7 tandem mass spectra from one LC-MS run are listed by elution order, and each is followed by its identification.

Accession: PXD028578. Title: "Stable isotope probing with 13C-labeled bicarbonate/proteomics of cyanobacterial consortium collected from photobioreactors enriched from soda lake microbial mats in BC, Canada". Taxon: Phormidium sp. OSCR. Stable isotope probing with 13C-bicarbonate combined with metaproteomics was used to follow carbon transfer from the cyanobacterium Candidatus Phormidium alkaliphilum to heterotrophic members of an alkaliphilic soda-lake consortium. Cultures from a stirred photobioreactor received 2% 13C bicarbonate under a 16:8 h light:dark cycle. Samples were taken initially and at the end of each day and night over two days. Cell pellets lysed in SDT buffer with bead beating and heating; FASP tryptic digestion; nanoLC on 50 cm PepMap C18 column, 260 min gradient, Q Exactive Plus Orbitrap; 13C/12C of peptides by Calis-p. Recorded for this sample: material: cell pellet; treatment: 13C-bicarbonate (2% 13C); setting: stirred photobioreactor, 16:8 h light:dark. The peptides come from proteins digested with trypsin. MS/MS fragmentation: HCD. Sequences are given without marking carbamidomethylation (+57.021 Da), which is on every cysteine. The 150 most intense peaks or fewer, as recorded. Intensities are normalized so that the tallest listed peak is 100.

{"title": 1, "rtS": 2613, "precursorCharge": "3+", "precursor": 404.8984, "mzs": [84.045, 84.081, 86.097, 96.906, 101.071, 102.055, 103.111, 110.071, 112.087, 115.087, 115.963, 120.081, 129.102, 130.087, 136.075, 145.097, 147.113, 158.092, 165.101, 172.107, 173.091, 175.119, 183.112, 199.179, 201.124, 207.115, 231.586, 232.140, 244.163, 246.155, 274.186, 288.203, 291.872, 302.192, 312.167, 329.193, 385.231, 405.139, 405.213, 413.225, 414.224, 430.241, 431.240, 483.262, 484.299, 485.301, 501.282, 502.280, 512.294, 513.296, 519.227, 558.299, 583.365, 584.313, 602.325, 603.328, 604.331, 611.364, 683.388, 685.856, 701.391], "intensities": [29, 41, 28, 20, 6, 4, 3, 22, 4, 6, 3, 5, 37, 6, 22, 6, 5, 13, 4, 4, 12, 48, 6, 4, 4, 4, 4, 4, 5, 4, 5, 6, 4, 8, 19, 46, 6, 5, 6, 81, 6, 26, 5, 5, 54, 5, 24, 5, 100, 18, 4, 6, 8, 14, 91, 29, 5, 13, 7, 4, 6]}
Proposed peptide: RGAQVVTATPGR [secure]
Fragment annotation:
* 512.29 = b(5)
* 602.33 = y(6)
* 413.23 = b(4)
* 484.30 = a(5)
* 175.12 = y(1)
* 329.19 = y(3)
* 603.33 = y(6) isotope
* 84.05 = imm Q-NH3
* 430.24 = y(4)
* 501.28 = y(5)
* 312.17 = y(3)-NH3
* 513.30 = b(5) isotope
* 584.31 = y(6)-H2O
* 611.36 = b(6)
* 158.09 = y(1)-NH3
* 173.09 = internal TA
* 583.37 = a(6)
* 683.39 = y(7)-H2O
* 701.39 = y(7)
* 385.23 = a(4)
* 101.07 = imm Q
* 145.10 = internal TA-CO
* 183.11 = internal VT-H2O
* 483.26 = y(5)-H2O
* 604.33 = y(6) 2nd isotope
* 485.30 = a(5) isotope
* 431.24 = y(4) isotope
* 232.14 = y(2)
* 112.09 = imm R-NH3
* 165.10 = y(3) 2+
* 201.12 = internal VT
* 207.12 = b(4) 2+

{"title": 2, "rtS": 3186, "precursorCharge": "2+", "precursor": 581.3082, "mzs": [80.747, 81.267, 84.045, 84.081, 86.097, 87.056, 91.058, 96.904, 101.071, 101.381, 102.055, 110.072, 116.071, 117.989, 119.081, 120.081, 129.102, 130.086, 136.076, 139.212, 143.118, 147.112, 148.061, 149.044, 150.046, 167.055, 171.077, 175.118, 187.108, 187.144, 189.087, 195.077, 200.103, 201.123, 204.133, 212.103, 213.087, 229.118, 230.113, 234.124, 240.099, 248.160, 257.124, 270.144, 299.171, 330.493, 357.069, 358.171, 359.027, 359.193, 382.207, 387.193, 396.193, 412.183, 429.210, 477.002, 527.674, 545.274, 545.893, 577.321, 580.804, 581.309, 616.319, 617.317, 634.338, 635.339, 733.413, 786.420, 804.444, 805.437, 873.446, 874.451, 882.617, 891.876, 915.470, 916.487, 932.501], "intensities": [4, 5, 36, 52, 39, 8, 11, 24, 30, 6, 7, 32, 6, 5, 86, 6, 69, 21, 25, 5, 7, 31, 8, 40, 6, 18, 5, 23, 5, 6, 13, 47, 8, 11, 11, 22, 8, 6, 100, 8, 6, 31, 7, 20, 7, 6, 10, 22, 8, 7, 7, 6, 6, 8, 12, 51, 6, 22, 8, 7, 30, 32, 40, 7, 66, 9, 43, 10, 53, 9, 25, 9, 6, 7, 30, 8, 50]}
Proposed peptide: TQQAVGSIETK [secure]
Fragment annotation:
* 230.11 = b(2)
* 129.10 = y(1)-H2O
* 634.34 = y(6)
* 804.44 = y(8)
* 84.08 = imm K-NH3
* 932.50 = y(9)
* 733.41 = y(7)
* 86.10 = imm L/I
* 84.05 = imm E-H2O
* 581.31 = parent 2+
* 248.16 = y(2)
* 147.11 = y(1)
* 101.07 = imm Q
* 915.47 = y(9)-NH3
* 358.17 = b(3)
* 212.10 = b(2)-H2O
* 130.09 = y(1)-NH3
* 429.21 = b(4)
* 201.12 = internal SI
* 635.34 = y(6) isotope
* 213.09 = b(2)-NH3
* 200.10 = internal QA
* 412.18 = b(4)-NH3
* 299.17 = internal QAV
* 359.19 = y(3)-H2O
* 102.06 = imm E
* 257.12 = internal QQ
* 577.32 = y(5)

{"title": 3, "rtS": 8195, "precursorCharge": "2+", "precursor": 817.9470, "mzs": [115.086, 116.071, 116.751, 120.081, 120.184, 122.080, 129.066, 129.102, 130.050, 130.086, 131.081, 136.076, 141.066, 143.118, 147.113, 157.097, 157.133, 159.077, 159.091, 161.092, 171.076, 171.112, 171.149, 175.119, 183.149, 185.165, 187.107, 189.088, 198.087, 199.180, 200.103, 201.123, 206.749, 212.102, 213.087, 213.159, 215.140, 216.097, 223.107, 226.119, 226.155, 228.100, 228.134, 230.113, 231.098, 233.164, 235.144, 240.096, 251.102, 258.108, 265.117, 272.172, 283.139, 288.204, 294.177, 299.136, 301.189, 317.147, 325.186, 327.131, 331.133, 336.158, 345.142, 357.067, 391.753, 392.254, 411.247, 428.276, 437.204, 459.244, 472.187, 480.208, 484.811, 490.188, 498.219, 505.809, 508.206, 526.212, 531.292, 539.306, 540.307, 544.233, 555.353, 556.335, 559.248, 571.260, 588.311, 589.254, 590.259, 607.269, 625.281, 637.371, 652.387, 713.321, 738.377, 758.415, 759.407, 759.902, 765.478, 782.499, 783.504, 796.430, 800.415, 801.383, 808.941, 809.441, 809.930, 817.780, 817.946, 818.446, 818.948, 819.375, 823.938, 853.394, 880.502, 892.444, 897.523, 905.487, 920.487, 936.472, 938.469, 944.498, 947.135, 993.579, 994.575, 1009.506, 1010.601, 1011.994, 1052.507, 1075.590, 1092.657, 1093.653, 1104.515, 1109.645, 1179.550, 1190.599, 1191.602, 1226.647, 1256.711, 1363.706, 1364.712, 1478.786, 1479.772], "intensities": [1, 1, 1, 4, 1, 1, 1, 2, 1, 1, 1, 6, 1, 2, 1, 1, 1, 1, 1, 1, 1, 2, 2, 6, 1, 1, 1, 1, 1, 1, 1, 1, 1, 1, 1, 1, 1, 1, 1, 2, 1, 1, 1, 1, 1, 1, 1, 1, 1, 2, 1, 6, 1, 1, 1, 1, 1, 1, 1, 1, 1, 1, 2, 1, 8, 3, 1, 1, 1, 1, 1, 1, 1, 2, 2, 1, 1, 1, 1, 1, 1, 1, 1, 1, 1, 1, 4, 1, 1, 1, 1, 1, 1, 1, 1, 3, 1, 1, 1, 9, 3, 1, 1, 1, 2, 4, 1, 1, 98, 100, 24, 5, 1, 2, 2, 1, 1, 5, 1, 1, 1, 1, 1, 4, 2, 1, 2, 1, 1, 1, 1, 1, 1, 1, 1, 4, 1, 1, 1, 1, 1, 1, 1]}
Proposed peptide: STSSYVLDLIQRPR [secure]
Fragment annotation:
* 818.45 = parent 2+ isotope
* 817.95 = parent 2+
* 818.95 = parent 2+ 2nd isotope
* 782.50 = y(6)
* 272.17 = y(2)
* 175.12 = y(1)
* 136.08 = imm Y
* 809.44 = parent-NH3 2+
* 993.58 = y(8)-NH3
* 1190.60 = b(11)-NH3
* 783.50 = y(6) isotope
* 808.94 = parent-H2O 2+
* 853.39 = b(8)
* 1010.60 = y(8)
* 345.14 = b(4)-H2O
* 258.11 = b(3)-H2O
* 498.22 = a(5)
* 994.58 = y(8)-NH3 isotope
* 880.50 = y(7)-NH3
* 1092.66 = y(9)-NH3
* 652.39 = y(5)-NH3
* 185.17 = internal VL-CO
* 1364.71 = b(12) isotope
* 189.09 = b(2)
* 508.21 = b(5)-H2O
* 607.27 = b(6)-H2O
* 171.08 = b(2)-H2O
* 1363.71 = b(12)
* 1191.60 = b(11)-NH3 isotope
* 411.25 = y(3)-NH3
* 223.11 = internal SY-CO
* 625.28 = b(6)
* 539.31 = y(4)-NH3
* 765.48 = y(6)-NH3
* 1093.65 = y(9)-NH3 isotope
* 213.16 = internal VL
* 437.20 = internal SSYV
* 897.52 = y(7)
* 526.21 = b(5)
* 428.28 = y(3)
* 738.38 = b(7)
* 251.10 = internal SY
* 556.34 = y(4)
* 555.35 = y(9) 2+
* 540.31 = y(4)-NH3 isotope
* 505.81 = y(8) 2+
* 161.09 = a(2)

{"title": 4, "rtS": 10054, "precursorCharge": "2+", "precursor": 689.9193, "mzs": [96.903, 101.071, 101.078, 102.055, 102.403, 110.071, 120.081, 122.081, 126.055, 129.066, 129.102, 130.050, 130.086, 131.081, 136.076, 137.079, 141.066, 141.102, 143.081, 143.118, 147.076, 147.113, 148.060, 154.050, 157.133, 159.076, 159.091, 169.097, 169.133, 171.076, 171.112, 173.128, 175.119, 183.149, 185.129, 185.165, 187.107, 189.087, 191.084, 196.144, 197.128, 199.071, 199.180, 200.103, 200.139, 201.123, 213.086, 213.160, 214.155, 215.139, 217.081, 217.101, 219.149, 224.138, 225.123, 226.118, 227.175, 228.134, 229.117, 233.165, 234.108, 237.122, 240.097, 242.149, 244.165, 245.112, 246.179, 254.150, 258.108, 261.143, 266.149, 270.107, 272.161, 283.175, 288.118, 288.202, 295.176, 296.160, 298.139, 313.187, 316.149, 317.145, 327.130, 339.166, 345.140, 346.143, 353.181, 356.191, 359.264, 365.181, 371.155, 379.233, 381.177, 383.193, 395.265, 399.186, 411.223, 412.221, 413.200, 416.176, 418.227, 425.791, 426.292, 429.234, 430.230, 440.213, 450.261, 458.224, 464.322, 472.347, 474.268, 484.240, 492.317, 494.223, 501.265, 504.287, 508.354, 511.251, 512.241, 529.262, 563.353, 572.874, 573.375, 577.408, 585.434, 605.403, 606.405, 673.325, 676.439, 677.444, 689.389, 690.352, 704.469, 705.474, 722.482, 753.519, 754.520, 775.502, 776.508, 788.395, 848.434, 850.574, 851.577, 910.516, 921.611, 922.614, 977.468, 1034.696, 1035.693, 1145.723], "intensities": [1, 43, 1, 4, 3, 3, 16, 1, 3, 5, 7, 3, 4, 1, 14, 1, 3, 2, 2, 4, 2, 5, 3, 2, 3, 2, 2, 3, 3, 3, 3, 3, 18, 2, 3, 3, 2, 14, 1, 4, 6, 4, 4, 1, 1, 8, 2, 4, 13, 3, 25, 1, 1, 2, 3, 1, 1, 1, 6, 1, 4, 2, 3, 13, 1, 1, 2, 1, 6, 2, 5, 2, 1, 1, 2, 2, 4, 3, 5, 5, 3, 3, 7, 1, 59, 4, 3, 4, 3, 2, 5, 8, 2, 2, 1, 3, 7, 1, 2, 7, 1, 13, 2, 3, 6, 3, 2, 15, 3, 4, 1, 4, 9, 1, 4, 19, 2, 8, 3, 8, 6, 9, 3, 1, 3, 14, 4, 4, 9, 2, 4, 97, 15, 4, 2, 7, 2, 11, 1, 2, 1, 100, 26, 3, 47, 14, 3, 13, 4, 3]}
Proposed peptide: SEQIAPPALLLVK [secure]
Fragment annotation:
* 850.57 = y(8)
* 345.14 = b(3)
* 921.61 = y(9)
* 101.07 = imm Q
* 851.58 = y(8) isotope
* 217.08 = b(2)
* 458.22 = b(4)
* 189.09 = a(2)
* 605.40 = internal PPALLL
* 922.61 = y(9) isotope
* 425.79 = y(8) 2+
* 1034.70 = y(10)
* 214.16 = internal QI-CO
* 242.15 = internal QI
* 492.32 = internal PPALL
* 529.26 = b(5)
* 379.23 = internal IAPP
* 511.25 = b(5)-H2O
* 327.13 = b(3)-H2O
* 753.52 = y(7)
* 129.10 = y(1)-H2O
* 258.11 = internal EQ
* 430.23 = a(4)
* 147.11 = y(1)
* 313.19 = internal QIA
* 266.15 = internal APP
* 102.06 = imm E
* 472.35 = y(4)
* 199.07 = b(2)-H2O
* 501.27 = a(5)
* 346.14 = b(3) isotope
* 1035.69 = y(10) isotope
* 213.16 = internal LV
* 130.09 = y(1)-NH3
* 199.18 = internal LL-CO
* 606.41 = internal PPALLL isotope
* 240.10 = internal EQ-H2O
* 157.13 = internal IA-CO
* 359.26 = y(3)
* 185.13 = internal IA
* 169.10 = internal AP
* 185.17 = internal LV-CO
* 1145.72 = y(11)-NH3
* 317.15 = a(3)
* 585.43 = y(5)
* 440.21 = b(4)-H2O
* 141.10 = internal AP-CO
* 754.52 = y(7) isotope
* 426.29 = y(8) 2+ isotope
* 246.18 = y(2)
* 227.18 = internal LL
* 395.27 = internal PALL

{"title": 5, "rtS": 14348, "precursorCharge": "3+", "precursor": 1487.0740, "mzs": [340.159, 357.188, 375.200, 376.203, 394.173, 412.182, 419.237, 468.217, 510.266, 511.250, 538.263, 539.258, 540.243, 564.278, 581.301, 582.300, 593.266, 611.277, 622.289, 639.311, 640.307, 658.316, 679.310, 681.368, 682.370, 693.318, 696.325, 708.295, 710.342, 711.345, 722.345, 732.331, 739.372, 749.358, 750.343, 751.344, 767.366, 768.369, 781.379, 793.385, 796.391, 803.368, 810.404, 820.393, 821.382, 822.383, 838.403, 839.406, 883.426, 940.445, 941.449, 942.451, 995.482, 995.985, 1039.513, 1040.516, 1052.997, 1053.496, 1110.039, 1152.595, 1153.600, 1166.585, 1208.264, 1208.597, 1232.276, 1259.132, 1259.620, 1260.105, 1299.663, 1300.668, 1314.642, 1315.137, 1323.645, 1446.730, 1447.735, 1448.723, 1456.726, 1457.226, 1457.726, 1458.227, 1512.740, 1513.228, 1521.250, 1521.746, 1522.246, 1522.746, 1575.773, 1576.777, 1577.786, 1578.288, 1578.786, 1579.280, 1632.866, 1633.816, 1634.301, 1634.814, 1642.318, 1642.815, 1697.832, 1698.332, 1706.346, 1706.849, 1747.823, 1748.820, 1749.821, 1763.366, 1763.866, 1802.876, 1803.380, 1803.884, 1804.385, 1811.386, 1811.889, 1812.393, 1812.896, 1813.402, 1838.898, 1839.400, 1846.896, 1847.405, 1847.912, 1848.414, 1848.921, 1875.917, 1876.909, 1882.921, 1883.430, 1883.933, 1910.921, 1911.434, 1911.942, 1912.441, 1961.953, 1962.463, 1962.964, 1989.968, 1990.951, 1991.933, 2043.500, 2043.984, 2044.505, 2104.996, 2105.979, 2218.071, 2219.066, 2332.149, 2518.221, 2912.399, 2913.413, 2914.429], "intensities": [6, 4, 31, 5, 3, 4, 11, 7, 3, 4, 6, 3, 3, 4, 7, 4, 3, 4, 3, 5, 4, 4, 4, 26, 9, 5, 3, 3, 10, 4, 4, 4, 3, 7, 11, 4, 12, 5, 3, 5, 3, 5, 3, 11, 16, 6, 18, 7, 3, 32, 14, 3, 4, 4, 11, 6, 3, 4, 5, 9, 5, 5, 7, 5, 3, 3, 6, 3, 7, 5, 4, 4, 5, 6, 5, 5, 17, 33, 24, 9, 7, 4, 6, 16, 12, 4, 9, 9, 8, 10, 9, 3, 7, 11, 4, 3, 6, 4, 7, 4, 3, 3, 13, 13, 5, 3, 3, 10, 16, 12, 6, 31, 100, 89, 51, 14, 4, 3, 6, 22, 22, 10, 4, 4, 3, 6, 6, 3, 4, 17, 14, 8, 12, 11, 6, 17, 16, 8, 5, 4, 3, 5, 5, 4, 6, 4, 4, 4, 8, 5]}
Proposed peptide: NIFYTGAAPNQQIEPAVDWLLENKGKDFFLVGSDYVFPR [probable]
Fragment annotation:
* 940.45 = y(8)
* 375.20 = b(3)
* 681.37 = y(5)
* 838.40 = b(8)
* 1521.75 = y(26) 2+ isotope
* 821.38 = b(8)-NH3
* 941.45 = y(8) isotope
* 767.37 = b(7)
* 1522.25 = y(26) 2+ 2nd isotope
* 1039.51 = y(9)
* 419.24 = y(3)
* 820.39 = b(8)-H2O
* 750.34 = b(7)-NH3
* 710.34 = internal PNQQIE
* 682.37 = y(5) isotope
* 1152.60 = y(10)
* 468.22 = internal PNQQ
* 749.36 = b(7)-H2O
* 1299.66 = y(11)
* 839.41 = b(8) isotope
* 581.30 = internal PNQQI
* 1512.74 = y(26)-NH3 2+
* 1697.83 = b(16)-H2O
* 340.16 = internal PNQ
* 1521.25 = y(26) 2+
* 1446.73 = y(12)
* 1040.52 = y(9) isotope
* 822.38 = b(8)-NH3 isotope
* 538.26 = b(4)
* 1153.60 = y(10) isotope
* 376.20 = b(3) isotope
* 1300.67 = y(11) isotope
* 1447.74 = y(12) isotope
* 639.31 = b(5)
* 768.37 = b(7) isotope
* 751.34 = b(7)-NH3 isotope
* 1522.75 = y(26) 2+ 3rd isotope
* 679.31 = b(6)-NH3
* 357.19 = b(3)-H2O
* 1314.64 = y(22)-NH3 2+
* 582.30 = internal PNQQI isotope
* 412.18 = internal FYT
* 1315.14 = y(22)-NH3 2+ isotope
* 511.25 = y(9)-H2O 2+
* 711.35 = internal PNQQIE isotope
* 942.45 = y(8) 2nd isotope
* 810.40 = a(8)
* 510.27 = a(4)
* 781.38 = y(13) 2+
* 883.43 = y(7)
* 739.37 = a(7)
* 394.17 = internal FYT-H2O
* 696.33 = b(6)
* 796.39 = y(6)
* 622.29 = b(5)-NH3

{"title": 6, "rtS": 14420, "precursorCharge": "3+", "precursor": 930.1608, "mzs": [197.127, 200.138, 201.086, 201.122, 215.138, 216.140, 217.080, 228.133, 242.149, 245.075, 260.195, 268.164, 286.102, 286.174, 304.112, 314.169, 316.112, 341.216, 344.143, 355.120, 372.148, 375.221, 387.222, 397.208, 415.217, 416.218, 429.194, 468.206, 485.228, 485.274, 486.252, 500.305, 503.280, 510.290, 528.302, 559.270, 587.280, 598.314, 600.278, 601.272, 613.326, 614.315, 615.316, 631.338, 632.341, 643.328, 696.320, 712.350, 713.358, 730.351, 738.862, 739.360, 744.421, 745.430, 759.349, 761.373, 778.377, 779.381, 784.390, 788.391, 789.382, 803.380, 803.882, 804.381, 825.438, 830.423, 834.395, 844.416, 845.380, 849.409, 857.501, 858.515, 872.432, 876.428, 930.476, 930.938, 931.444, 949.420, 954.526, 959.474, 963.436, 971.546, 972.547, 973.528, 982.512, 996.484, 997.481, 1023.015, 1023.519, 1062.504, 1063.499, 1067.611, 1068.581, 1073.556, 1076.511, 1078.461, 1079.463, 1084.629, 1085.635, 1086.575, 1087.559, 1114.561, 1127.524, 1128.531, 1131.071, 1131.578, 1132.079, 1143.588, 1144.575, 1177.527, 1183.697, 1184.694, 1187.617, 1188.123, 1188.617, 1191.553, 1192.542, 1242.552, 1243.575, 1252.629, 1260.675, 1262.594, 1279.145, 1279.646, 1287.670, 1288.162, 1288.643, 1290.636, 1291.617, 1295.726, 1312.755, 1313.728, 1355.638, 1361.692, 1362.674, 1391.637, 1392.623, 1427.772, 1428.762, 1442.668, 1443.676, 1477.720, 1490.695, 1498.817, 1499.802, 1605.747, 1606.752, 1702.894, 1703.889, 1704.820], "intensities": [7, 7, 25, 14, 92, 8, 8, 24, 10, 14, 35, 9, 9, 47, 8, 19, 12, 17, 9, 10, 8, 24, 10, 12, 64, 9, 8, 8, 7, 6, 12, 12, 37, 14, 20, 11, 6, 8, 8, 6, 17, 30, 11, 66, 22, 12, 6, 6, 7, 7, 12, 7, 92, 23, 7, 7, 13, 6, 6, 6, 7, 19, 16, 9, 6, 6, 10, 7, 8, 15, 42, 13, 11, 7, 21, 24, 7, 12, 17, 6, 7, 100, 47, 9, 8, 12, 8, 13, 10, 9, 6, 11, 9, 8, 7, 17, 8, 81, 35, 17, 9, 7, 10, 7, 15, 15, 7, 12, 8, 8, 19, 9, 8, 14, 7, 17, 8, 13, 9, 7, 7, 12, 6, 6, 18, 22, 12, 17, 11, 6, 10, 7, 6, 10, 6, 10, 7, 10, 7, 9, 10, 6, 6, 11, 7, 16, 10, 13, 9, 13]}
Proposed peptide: TLAEIDSDKLGFADEVLNLIQQDLK [secure]
Fragment annotation:
* 971.55 = y(8)
* 744.42 = y(6)
* 215.14 = b(2)
* 1084.63 = y(9)
* 631.34 = y(5)
* 415.22 = b(4)
* 286.17 = b(3)
* 972.55 = y(8) isotope
* 857.50 = y(7)
* 503.28 = y(4)
* 1085.64 = y(9) isotope
* 260.20 = y(2)
* 614.32 = y(5)-NH3
* 201.09 = internal AE
* 228.13 = internal LN
* 375.22 = y(3)
* 745.43 = y(6) isotope
* 632.34 = y(5) isotope
* 1288.16 = y(23) 2+ isotope
* 528.30 = b(5)
* 314.17 = internal LAE
* 803.38 = b(15) 2+
* 1183.70 = y(10)
* 1287.67 = y(23) 2+
* 613.33 = y(5)-H2O
* 341.22 = internal LNL
* 954.53 = y(8)-NH3
* 1290.64 = b(12)
* 1086.58 = b(10)
* 803.88 = b(15) 2+ isotope
* 1605.75 = b(15)
* 1131.07 = y(20) 2+
* 1131.58 = y(20) 2+ isotope
* 245.08 = internal DE
* 1188.12 = y(21) 2+ isotope
* 510.29 = b(5)-H2O
* 1702.89 = y(15)
* 1023.02 = b(19) 2+
* 1704.82 = b(16)
* 500.31 = a(5)
* 316.11 = internal ADE
* 643.33 = b(6)
* 738.86 = b(14) 2+
* 486.25 = y(4)-NH3
* 397.21 = b(4)-H2O
* 1143.59 = b(11)
* 1067.61 = y(9)-NH3
* 1498.82 = y(13)
* 615.32 = y(5)-NH3 isotope
* 1427.77 = y(12)
* 387.22 = a(4)
* 1023.52 = b(19) 2+ isotope
* 1361.69 = b(13)
* 1312.76 = y(11)
* 1606.75 = b(15) isotope
* 242.15 = internal IQ
* 804.38 = b(15) 2+ 2nd isotope
* 1703.89 = y(15) isotope
* 416.22 = b(4) isotope
* 268.16 = b(3)-H2O
* 1184.69 = y(10) isotope
* 344.14 = internal DEV
* 216.14 = b(2) isotope
* 1187.62 = y(21) 2+
* 429.19 = internal AEID
* 845.38 = b(8)
* 372.15 = internal QQD
* 1073.56 = y(19) 2+
* 217.08 = internal DE-CO
* 739.36 = b(14) 2+ isotope
* 197.13 = b(2)-H2O
* 844.42 = b(16)-NH3 2+
* 200.14 = internal LN-CO
* 1188.62 = y(21) 2+ 2nd isotope
* 730.35 = b(7)
* 1132.08 = y(20) 2+ 2nd isotope
* 1279.15 = y(23)-NH3 2+
* 712.35 = b(7)-H2O
* 485.27 = y(4)-H2O
* 1279.65 = y(23)-NH3 2+ isotope
* 1295.73 = y(11)-NH3

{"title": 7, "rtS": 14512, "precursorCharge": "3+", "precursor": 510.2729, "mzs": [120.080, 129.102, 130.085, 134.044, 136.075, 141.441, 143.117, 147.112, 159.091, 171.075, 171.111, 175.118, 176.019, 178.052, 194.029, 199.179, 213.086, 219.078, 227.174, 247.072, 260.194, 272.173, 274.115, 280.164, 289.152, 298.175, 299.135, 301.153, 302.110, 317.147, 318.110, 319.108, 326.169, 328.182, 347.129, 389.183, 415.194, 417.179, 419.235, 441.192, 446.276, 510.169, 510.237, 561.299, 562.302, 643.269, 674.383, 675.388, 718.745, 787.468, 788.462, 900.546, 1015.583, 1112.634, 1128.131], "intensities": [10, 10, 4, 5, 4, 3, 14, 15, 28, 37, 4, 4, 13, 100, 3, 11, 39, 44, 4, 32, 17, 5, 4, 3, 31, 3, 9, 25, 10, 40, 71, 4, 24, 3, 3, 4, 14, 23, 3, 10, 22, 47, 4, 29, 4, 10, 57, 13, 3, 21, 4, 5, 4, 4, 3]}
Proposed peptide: DMAVPDLLLDWLK [secure]
Fragment annotation:
* 318.11 = b(3)
* 674.38 = y(5)
* 219.08 = a(2)
* 213.09 = internal PD
* 247.07 = b(2)
* 561.30 = y(4)
* 159.09 = imm W
* 326.17 = internal PDL
* 417.18 = b(4)
* 446.28 = y(3)
* 787.47 = y(6)
* 260.19 = y(2)
* 147.11 = y(1)
* 415.19 = internal LDW
* 143.12 = internal AV-CO
* 675.39 = y(5) isotope
* 199.18 = internal LL-CO
* 302.11 = internal DW
* 129.10 = y(1)-H2O
* 900.55 = y(7)
* 1112.63 = y(9)
* 562.30 = y(4) isotope
* 389.18 = a(4)
* 171.11 = internal AV
* 274.12 = internal DW-CO
* 130.09 = y(1)-NH3
* 227.17 = internal LL
* 1015.58 = y(8)